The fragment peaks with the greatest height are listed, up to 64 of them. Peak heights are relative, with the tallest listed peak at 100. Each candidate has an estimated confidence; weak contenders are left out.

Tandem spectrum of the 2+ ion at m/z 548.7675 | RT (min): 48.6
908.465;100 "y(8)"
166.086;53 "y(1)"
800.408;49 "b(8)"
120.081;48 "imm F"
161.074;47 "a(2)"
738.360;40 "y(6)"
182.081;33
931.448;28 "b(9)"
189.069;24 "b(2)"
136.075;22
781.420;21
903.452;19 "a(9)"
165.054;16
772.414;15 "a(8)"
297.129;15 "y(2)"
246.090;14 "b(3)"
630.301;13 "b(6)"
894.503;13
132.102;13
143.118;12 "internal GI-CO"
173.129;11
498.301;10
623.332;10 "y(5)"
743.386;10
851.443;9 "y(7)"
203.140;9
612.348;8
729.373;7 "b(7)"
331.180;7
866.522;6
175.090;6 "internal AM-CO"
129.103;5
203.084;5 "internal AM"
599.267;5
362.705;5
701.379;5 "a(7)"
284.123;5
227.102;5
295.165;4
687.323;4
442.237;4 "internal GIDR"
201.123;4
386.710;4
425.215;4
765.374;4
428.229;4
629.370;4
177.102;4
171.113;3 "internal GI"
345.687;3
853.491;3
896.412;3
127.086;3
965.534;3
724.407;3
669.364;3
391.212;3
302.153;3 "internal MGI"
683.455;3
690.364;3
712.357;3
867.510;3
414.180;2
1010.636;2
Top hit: GMGIDRVAMF [near certain]
Elemental formula: C47H77N13O13S2
Calculated monoisotopic mass: 1095.5205 Da
Error: -0.1 ppm
Backbone bonds with an ion: 8 of 9
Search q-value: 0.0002
Protein match: Lysine--tRNA ligase (KARS1, Q15046)
Protein positions: 548-557
Taxon: Homo sapiens
Order not shown by the fragments: G1-M2

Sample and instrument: Species: Homo sapiens. Sample details: strain: HEK 293T; extract: chymotrypsin digest. Proteins were cut into peptides with chymotrypsin. Instrument used: Q Exactive. Fragmentation used: HCD.